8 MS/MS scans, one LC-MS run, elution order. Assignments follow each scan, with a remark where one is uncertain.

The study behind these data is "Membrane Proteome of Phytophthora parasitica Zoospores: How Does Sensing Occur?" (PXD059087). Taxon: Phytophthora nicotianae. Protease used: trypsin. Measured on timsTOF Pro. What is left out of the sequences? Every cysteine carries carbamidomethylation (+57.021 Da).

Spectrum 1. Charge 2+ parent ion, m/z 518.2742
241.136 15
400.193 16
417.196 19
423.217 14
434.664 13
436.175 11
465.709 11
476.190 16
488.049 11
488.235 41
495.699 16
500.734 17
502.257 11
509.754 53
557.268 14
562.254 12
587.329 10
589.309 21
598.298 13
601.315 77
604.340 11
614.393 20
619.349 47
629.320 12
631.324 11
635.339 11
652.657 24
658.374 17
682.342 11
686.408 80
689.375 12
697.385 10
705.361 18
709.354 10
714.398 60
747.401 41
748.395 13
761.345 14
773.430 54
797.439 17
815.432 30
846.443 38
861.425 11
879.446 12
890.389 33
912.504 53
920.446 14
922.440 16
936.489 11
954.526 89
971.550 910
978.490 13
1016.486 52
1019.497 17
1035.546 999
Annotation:
  619.35 y5
  748.40 y6
  879.45 y7
  417.20 b3
  488.24 b4
  601.32 b5
  714.40 b6
  861.43 b7
  797.44 b7-CH4SO
  686.41 a6
  509.75 prec-NH3 2+
  1035.55 prec
Best match: RMEALIM[Oxidation]R
Confidence: fairly confident, 90%
Alternatives: none close
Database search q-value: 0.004; Observed mass: 1034.534 Da

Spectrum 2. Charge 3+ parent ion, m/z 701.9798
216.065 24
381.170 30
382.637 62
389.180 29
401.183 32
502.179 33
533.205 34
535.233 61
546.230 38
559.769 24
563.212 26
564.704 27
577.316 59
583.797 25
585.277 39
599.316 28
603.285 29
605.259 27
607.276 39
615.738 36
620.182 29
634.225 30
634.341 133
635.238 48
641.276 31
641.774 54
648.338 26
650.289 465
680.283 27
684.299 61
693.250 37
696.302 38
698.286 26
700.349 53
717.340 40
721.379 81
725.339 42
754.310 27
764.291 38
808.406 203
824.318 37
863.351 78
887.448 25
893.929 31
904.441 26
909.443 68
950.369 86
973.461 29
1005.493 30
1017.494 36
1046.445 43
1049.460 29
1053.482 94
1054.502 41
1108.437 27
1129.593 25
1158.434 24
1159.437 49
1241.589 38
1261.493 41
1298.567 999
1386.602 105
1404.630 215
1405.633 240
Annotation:
  577.32 y5
  634.34 y6
  721.38 y7
  808.41 y8
  909.44 y9
  1241.59 y13
  635.24 b6
  863.35 b8
  950.37 b9
  1108.44 b11
  696.30 prec-NH3 3+
Best match: ACNAAM[Oxidation]EVSTGSTSSGSTEIK
Confidence: fairly confident, 90%
Alternatives: none close
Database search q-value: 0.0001; Observed mass: 2102.918 Da

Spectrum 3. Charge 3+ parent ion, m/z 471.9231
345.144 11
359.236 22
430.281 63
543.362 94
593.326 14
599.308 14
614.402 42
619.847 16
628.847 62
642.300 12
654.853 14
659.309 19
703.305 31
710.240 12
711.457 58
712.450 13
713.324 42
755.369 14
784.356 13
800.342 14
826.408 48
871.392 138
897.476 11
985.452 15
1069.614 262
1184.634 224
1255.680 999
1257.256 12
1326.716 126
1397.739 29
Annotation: -
Best match: no reliable match
Observed mass: 1412.747 Da

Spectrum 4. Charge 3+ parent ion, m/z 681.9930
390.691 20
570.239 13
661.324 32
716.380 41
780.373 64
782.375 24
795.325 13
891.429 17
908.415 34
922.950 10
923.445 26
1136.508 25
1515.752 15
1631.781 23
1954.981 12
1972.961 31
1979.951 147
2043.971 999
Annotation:
  570.24 y4
  780.37 y6
  390.69 y6 2+
  1515.75 y12
  922.95 y15 2+
  1972.96 y16
  795.33 b7
  908.42 b8
  1136.51 b10
  716.38 y6-CH4SO
  2043.97 prec
Best match: AQDVDHELPMKPITM[Oxidation]M[Oxidation]R
Confidence: confident, 99%
Alternatives: none close
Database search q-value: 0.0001; Observed mass: 2042.957 Da

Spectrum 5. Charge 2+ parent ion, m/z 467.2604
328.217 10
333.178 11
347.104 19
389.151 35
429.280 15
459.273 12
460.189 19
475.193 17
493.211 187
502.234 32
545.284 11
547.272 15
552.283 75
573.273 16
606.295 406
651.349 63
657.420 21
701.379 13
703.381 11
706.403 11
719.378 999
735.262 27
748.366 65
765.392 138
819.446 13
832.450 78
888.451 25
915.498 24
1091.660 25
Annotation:
  333.18 y3
  493.21 y4
  606.30 y5
  719.38 y6
  832.45 y7
  328.22 b3
  475.19 y4-H2O
  701.38 y6-H2O
  347.10 internal CDA
  389.15 internal LCD
  460.19 internal LCDA
  502.23 internal LLCD
Best match: TLLLCDAK
Confidence: fairly confident, 95%
Alternatives: none close
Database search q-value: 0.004; Protein match: Pentacotripeptide-repeat region of PRORP domain-containing protein (AM587_10016616, W2JGN6); Protein positions: 86-93; Protein's organism: Phytophthora nicotianae; Observed mass: 932.506 Da

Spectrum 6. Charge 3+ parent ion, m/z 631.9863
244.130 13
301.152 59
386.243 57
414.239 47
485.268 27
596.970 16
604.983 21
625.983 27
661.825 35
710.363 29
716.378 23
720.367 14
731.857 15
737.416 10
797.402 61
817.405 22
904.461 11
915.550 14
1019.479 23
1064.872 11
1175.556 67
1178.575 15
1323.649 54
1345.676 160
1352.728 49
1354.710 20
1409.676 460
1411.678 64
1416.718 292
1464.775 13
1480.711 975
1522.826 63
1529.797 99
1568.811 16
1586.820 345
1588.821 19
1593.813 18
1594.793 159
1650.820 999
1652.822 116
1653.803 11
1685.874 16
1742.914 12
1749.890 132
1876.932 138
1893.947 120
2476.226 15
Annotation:
  716.38 y6
  661.83 y11 2+
  1409.68 y12
  1480.71 y13
  797.40 y14 2+
  1650.82 y15
  1749.89 y16
  244.13 b3
  301.15 b4
  414.24 b5
  1178.58 b12
  1345.68 y12-CH4SO
  1416.72 y13-CH4SO
  731.86 y13-H2O 2+
  1529.80 y14-CH4SO
  1586.82 y15-CH4SO
  817.41 y15-NH3 2+
  1742.91 y17-CH4SO
  386.24 a5
  625.98 prec-H2O 3+
  1893.95 prec
Best match: SGVGIASM[Oxidation]GVM[Oxidation]RPELAMR
Confidence: fairly confident, 90%
Alternatives: none close
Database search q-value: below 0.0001; Observed mass: 1892.937 Da

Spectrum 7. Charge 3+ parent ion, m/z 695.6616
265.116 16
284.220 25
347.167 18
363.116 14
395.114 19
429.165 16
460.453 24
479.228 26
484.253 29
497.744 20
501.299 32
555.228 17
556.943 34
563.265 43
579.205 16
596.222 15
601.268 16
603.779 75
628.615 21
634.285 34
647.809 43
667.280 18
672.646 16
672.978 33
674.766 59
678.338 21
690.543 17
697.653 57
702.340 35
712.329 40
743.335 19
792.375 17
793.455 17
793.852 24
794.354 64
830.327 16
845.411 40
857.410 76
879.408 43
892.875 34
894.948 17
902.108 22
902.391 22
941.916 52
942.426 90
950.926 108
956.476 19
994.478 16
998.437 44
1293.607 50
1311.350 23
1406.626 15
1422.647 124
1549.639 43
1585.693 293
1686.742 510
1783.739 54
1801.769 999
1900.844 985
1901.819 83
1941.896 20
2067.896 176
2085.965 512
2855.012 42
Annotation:
  857.41 y6
  994.48 y7
  497.74 y7 2+
  603.78 y9 2+
  1293.61 y10
  1422.65 y11
  1585.69 y12
  1686.74 y13
  1801.77 y14
  1900.84 y15
  950.93 y15 2+
  634.29 y15 3+
  792.38 b7
  879.41 b8
  1783.74 y14-H2O
  892.88 y14-NH3 2+
  941.92 y15-H2O 2+
  942.43 y15-NH3 2+
  429.17 internal ESPD
Best match: ALVDTYESPDHYFEKDR
Confidence: confident, 99%
Alternatives: none close
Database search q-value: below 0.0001; Observed mass: 2083.963 Da

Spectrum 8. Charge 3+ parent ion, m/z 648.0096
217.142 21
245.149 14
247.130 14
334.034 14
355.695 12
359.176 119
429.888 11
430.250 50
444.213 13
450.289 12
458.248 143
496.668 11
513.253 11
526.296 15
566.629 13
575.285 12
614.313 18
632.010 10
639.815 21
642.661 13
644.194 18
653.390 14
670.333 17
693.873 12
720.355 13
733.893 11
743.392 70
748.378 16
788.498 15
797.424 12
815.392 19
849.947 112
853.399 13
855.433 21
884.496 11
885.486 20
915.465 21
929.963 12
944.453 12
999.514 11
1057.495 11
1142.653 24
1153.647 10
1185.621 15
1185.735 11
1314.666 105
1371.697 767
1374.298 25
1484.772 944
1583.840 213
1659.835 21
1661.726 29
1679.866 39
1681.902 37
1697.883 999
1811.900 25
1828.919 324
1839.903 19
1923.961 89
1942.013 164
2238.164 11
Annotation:
  884.50 y8
  999.51 y9
  1185.62 y11
  1314.67 y12
  1371.70 y13
  1484.77 y14
  1583.84 y15
  1697.88 y16
  566.63 y16 3+
  1828.92 y17
  359.18 b3
  458.25 b4
  733.89 y14-H2O 2+
  1679.87 y16-H2O
  1811.90 y17-NH3
  430.25 a4
  1942.01 prec
Best match: IMNVIGESVDERGPINAK
Confidence: confident, 99%
Alternatives: none close
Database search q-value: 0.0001; Protein match: ATP synthase subunit beta (AM587_10013144, W2GK80); Protein positions: 112-129; Protein's organism: Phytophthora nicotianae; Observed mass: 1941.007 Da